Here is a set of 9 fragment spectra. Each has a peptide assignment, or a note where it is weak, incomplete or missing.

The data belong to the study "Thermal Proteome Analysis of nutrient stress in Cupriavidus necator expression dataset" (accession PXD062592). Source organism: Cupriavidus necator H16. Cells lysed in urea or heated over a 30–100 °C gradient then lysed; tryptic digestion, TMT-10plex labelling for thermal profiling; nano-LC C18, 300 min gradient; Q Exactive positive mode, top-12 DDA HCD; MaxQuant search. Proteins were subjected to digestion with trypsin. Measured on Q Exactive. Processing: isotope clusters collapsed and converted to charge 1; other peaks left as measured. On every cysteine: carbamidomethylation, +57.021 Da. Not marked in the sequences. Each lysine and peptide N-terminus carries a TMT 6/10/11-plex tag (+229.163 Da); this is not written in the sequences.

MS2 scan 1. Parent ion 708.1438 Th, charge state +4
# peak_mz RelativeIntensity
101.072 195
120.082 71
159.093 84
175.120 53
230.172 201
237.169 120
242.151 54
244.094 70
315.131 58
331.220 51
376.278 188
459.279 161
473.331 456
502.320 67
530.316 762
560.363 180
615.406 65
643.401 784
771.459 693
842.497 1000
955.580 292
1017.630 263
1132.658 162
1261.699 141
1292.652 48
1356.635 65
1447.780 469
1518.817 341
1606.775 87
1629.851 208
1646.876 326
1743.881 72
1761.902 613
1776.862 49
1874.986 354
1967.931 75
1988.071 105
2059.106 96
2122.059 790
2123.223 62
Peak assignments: 842.497: b6, 643.401: b4, 530.316: b3, 771.459: b5, 1761.902: y13, 1447.780: y10, 473.331: y2, 1874.986: y14, 1518.817: y11, 1646.876: y12, 955.580: b7, 1017.630: y7, 1629.851: y12-NH3, 230.172: intact tag, 101.072: Q immonium, 376.278: y1, 560.363: y3, 1132.658: y8, 459.279: b2, 1261.699: y9, 237.169: y2++, 1988.071: y15, 2059.106: y16, 159.093: W immonium, 1743.881: y13-H2O, 244.094: internal-DQ, 502.320: a3, 615.406: a4, 315.131: internal-DQA, 242.151: internal-LQ, 331.220: b1
Peptide call: TQALQALIDQAWEDRTSLSPK
ID confidence: secure, 99%
PTMs: only the fixed ones
Formula: C119[13C]8H207N31[15N]2O39
Monoisotopic mass: 2828.5438 Da
Matched intensity: 87%
Precursor neutral mass: 2828.546 Da

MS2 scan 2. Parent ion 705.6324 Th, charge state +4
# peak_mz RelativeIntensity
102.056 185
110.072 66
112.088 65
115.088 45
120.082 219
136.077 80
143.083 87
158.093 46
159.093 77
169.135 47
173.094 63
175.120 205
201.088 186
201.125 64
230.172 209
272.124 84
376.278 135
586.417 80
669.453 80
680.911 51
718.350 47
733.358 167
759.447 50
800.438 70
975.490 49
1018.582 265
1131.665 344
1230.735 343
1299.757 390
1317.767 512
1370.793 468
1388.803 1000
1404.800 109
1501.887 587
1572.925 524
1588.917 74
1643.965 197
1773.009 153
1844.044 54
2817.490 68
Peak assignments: 230.172: intact tag, 175.120: y1, 102.056: E immonium, 1404.800: b9, 1588.917: b11, 112.088: R-NH3 immonium, 759.447: b10++, 718.350: y7, 158.093: y1-NH3
Peptide call: M[Oxidation]NKGELVSAIAAEAELSNAAAER
ID confidence: uncertain, 60%
Competing matches: another sequence or form [uncertain, 40%]
Precursor neutral mass: 2818.500 Da

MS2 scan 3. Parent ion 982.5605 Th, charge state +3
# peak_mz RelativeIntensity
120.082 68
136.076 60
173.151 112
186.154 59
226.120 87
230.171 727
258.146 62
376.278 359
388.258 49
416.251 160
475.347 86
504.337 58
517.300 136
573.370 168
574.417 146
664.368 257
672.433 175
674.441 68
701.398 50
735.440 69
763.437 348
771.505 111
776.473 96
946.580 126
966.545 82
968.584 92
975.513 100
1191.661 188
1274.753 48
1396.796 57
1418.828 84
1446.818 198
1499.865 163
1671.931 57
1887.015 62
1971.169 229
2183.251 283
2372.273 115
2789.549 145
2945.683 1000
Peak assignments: 2945.683: parent, 230.171: intact tag, 376.278: y1, 763.437: b4, 2183.251: y18, 664.368: b3, 1971.169: y16, 1446.818: b8, 1499.865: y14, 416.251: b1, 574.417: y3, 517.300: b2, 946.580: y7, 2372.273: b19, 975.513: b6, 776.473: y5, 226.120: internal-PGA, 475.347: y2, 1418.828: a8, 735.440: a4, 120.082: F immonium, 1887.015: b14, 258.146: internal-GIS, 1671.931: b11, 388.258: a1, 1274.753: y11
Peptide call: WTFVPDNKPGAGGTIGISDVVK
ID confidence: secure, 99%
PTMs: only the fixed ones
Formula: C127[13C]12H220N29[15N]3O37
Monoisotopic mass: 2944.6631 Da
Matched intensity: 78%
Precursor neutral mass: 2944.660 Da

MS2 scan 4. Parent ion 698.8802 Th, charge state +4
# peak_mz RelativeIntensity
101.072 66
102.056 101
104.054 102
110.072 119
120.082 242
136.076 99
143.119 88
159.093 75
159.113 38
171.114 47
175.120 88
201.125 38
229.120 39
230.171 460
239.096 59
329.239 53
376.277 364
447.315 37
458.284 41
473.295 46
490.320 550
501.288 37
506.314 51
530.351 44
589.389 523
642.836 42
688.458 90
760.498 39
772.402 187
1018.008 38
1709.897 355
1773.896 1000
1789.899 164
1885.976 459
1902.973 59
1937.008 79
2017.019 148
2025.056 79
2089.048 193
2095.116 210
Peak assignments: 1773.896: b13, 490.320: y2, 589.389: y3, 230.171: intact tag, 376.277: y1, 1709.897: b13-CH4SO, 772.402: b5, 104.054: M immonium, 102.056: E immonium, 688.458: y4, 143.119: internal-AV-CO, 101.072: Q immonium, 329.239: b1, 171.114: internal-AV, 473.295: y2-NH3, 458.284: b2, 229.120: internal-DI, 201.125: internal-DI-CO
Peptide call: VEGQELLVM[Oxidation]REEDIM[Oxidation]AVVNK
ID confidence: probable, 90%
PTMs: oxidation on M9 and oxidation on M15
Formula: C114[13C]8H208N28[15N]2O39S2
Monoisotopic mass: 2791.4865 Da
Matched intensity: 63%
Precursor neutral mass: 2791.492 Da

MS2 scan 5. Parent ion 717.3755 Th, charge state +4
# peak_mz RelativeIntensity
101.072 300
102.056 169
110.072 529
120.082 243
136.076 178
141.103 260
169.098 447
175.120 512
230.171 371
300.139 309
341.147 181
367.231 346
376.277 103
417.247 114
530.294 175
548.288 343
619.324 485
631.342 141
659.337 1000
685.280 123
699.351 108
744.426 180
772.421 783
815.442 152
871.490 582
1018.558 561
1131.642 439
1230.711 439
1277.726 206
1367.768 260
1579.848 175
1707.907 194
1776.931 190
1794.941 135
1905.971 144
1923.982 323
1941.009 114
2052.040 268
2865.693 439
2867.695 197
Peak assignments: 659.337: b3, 772.421: b4, 871.490: b5, 1018.558: b6, 110.072: H immonium, 175.120: y1, 619.324: y5, 169.098: internal-PA, 1131.642: b7, 1230.711: b8, 230.171: intact tag, 367.231: b1, 548.288: y4, 1923.982: b14, 300.139: internal-PAM, 101.072: Q immonium, 2052.040: b15, 141.103: internal-PA-CO, 1367.768: b9, 120.082: F immonium, 1707.907: b12, 1776.931: b13-H2O, 341.147: internal-PDQ, 744.426: a4, 136.076: Y immonium, 530.294: b2, 1579.848: b11, 102.056: E immonium, 815.442: y7, 1905.971: b14-H2O, 631.342: a3, 1794.941: b13, 685.280: internal-PDQSEQ, 417.247: y3, 699.351: y6-NH3
Peptide call: HYEIVFIVHPDQSEQVPAMIER
ID confidence: secure, 99%
PTMs: only the fixed ones
Formula: C127[13C]4H201N32[15N]O37S
Monoisotopic mass: 2865.4686 Da
Matched intensity: 91%
Precursor neutral mass: 2865.473 Da

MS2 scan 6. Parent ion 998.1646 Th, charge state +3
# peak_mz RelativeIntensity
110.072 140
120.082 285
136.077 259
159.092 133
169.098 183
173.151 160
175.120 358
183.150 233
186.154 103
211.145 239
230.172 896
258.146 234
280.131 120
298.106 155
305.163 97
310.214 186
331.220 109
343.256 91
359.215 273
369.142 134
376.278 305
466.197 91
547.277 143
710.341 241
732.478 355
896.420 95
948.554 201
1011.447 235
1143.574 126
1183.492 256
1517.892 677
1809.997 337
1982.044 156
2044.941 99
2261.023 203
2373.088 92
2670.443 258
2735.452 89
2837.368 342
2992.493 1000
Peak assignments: 2992.493: parent, 230.172: intact tag, 1517.892: y11, 175.120: y1, 732.478: y6, 1809.997: y13, 120.082: F immonium, 359.215: b1, 136.077: Y immonium, 1183.492: b8, 710.341: b4, 1011.447: b6, 2261.023: b15, 948.554: y8, 1982.044: y15, 547.277: b3, 159.092: W immonium, 331.220: a1, 2044.941: b13, 305.163: y2-NH3, 896.420: b5
Peptide call: EMGYWDGDYEPKDTDLLALFR
ID confidence: secure, 99%
PTMs: only the fixed ones
Formula: C131[13C]8H204N28[15N]2O41S
Monoisotopic mass: 2991.4730 Da
Matched intensity: 66%
Precursor neutral mass: 2991.472 Da

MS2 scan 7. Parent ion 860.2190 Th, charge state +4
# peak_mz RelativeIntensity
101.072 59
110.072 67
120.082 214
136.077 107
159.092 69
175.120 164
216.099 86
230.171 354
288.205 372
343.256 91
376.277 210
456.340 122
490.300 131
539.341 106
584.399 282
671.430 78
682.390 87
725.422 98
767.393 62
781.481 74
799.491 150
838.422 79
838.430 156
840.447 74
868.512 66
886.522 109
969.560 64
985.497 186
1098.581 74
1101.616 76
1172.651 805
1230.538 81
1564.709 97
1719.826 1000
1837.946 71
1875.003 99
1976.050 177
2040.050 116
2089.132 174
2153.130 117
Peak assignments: 1172.651: b9, 288.205: y2, 230.171: intact tag, 584.399: b3, 120.082: F immonium, 1976.050: y15-CH4SO, 2089.132: y16-CH4SO, 175.120: y1, 799.491: b5, 456.340: b2, 2153.130: y16, 2040.050: y15, 886.522: b6, 1875.003: y14-CH4SO, 343.256: b1, 216.099: internal-QS, 671.430: b4, 1101.616: b8, 781.481: b5-H2O, 1837.946: y13, 868.512: b6-H2O, 969.560: b7-H2O, 101.072: Q immonium
Peptide call: LLQSQSTNAILTTFNEVNM[Oxidation]KPVMDLR
ID confidence: favoured, 65%
Competing matches: LLQSQSTNAILTTFNEVNMKPVM[Oxidation]DLR [outside chance, 35%]
Precursor neutral mass: 3436.847 Da

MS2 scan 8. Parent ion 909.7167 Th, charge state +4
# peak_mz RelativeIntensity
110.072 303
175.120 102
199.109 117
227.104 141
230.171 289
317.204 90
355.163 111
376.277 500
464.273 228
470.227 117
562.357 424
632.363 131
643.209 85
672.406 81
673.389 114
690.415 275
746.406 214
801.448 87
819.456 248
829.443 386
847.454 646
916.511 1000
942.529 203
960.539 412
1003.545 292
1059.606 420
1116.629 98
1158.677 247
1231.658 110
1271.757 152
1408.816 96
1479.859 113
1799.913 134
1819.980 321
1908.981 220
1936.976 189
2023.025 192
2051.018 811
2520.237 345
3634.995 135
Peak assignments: 916.511: y5, 2051.018: b16, 847.454: b6, 376.277: y1, 562.357: y2, 1059.606: b8, 960.539: b7, 829.443: b6-H2O, 2520.237: b21, 110.072: H immonium, 1003.545: y6, 230.171: intact tag, 690.415: y3, 819.456: y4, 1158.677: b9, 464.273: b2, 1908.981: a15, 746.406: b5, 942.529: b7-H2O, 2023.025: a16, 1936.976: b15, 1271.757: b10, 227.104: internal-PE, 1799.913: b14, 632.363: b4, 470.227: internal-PTGVD, 199.109: internal-PT, 673.389: y3-NH3, 1479.859: b12, 355.163: internal-PEQ, 1231.658: y8, 1116.629: y7, 1408.816: b11, 317.204: b1, 801.448: y4-H2O, 672.406: y3-H2O
Peptide call: SFPANTIVVLHACCHNPTGVDLSPEQWK
ID confidence: secure, 99%
PTMs: only the fixed ones
Formula: C156[13C]8H253N41[15N]2O46S2
Monoisotopic mass: 3634.8430 Da
Matched intensity: 94%
Precursor neutral mass: 3634.838 Da

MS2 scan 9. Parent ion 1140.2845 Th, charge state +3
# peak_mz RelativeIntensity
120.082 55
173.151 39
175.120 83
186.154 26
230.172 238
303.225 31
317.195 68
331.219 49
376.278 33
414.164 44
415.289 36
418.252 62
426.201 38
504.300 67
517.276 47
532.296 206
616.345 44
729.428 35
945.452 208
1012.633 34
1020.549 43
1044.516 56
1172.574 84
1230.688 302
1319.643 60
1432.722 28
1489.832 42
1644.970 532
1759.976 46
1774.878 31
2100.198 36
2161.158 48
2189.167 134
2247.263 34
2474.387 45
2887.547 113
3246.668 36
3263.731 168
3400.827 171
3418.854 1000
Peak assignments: 3418.854: parent, 1644.970: y13, 1230.688: y11, 230.172: intact tag, 945.452: b8, 532.296: b3, 2189.167: b17, 2887.547: y25, 1172.574: b10, 175.120: y1, 317.195: y3, 504.300: a3, 418.252: b2, 1319.643: b11, 1044.516: b9, 120.082: F immonium, 331.219: b1, 2161.158: a17, 517.276: y5, 1759.976: y14, 2474.387: y20, 414.164: internal-PGGSD, 616.345: y6, 1020.549: y9, 2100.198: y17, 415.289: internal-GK, 729.428: y7, 2247.263: y18, 1774.878: b15, 303.225: a1, 1432.722: b12
Peptide call: TSNPGGSDVQFLQVDGKPLYQLVAEAAR
ID confidence: secure, 99%
PTMs: only the fixed ones
Formula: C146[13C]8H246N38[15N]2O47
Monoisotopic mass: 3417.8298 Da
Matched intensity: 87%
Precursor neutral mass: 3417.832 Da